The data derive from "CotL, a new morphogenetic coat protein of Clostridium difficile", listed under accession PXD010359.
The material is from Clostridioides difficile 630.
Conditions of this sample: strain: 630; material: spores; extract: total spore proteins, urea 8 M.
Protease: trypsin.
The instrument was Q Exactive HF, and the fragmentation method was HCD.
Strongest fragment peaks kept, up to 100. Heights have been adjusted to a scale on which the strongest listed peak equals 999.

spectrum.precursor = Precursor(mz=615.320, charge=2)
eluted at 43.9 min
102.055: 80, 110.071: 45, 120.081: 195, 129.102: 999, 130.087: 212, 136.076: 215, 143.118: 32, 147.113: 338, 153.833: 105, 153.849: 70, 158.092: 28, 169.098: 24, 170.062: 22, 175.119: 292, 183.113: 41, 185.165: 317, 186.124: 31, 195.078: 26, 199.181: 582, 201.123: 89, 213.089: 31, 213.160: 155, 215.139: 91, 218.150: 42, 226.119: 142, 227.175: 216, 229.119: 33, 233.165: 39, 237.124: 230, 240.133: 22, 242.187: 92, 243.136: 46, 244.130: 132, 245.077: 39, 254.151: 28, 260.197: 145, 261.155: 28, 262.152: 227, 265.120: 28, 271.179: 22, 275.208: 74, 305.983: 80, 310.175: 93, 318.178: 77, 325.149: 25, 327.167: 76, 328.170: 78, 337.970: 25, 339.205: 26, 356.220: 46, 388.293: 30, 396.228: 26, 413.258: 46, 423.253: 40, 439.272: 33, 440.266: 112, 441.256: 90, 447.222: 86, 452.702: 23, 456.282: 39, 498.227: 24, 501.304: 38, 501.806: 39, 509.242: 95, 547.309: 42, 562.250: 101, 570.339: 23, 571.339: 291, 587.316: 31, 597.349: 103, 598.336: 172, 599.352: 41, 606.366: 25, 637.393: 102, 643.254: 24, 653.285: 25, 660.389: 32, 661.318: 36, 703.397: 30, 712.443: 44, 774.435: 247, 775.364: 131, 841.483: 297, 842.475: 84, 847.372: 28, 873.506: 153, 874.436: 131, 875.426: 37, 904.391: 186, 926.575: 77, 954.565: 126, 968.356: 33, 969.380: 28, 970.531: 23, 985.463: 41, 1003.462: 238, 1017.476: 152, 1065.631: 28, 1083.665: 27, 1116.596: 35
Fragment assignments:
147.11: y1 +K
261.16: y2 +N
318.18: y3 +G
447.22: y4 +E
562.25: y5 +D
661.32: y6 +V
775.36: y7 +N
874.44: y8 +V
1003.46: y9 +E
227.18: b2 +LI
356.22: b3 +E
129.10: y1-H2O
130.09: y1-NH3
244.13: y2-NH3
985.46: y9-H2O
199.18: a2
102.06: imm. E
Match: LIEVNVDEGNK
Certainty: 99%
Chemical formula: C52H88N14O20
Intensity explained: 34%
Protein: Na(+)/H(+) antiporter (CD630_36160, Q181L8)
Position in protein: 408-418
Taxon: Clostridioides difficile
Precursor neutral mass: 1228.625 Da
Residues the ladder does not order: none